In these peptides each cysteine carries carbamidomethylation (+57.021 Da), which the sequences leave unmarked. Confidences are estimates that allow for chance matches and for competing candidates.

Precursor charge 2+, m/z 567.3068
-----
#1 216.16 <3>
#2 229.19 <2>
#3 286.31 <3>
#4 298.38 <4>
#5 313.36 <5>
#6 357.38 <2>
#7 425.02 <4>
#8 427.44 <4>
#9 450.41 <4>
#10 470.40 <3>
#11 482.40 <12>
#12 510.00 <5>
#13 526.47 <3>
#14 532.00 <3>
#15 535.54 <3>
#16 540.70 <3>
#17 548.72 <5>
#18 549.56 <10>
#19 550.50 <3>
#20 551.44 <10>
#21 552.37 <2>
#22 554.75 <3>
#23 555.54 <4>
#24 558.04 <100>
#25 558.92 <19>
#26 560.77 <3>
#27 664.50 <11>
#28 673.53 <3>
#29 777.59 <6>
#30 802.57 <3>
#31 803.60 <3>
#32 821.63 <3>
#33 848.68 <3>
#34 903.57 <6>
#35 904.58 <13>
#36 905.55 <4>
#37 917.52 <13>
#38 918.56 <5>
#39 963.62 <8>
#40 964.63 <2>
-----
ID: AVDALLTHCK(+6.02) (confident)
Theoretical neutral mass: 1132.6006 Da | Precursor mass error: -1.4 ppm | Explained intensity: 57% | Taxon: Homo sapiens | Neutral mass: 1132.599 Da | Order taken from the database: C9-K10
Fragment ions:
b3+ 286.31
y2+ 313.36
b4+ 357.38
y7++ 425.02
y3+ 450.41
b5+ 470.40
y8++ 482.40
y9++ 532.00
y4+ 551.44
y4+ isotope 552.37
precursor-H2O++ 558.04
y5+ 664.50
y6+ 777.59
b8-H2O+ 803.60
b8+ 821.63
y7+ 848.68

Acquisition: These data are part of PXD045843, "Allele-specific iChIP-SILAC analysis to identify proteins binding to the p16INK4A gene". The sample under study is from Homo sapiens. Conditions of this sample: strain: HCT116; material: cells; treatment: anti-FLAG immunoprecipitation (iChIP of p16INK4A locus). Cleavage enzyme: trypsin. Instrument used: LTQ Orbitrap Velos. Fragmentation used: CID. Low-resolution MS/MS; allow 0.5 m/z on fragment masses.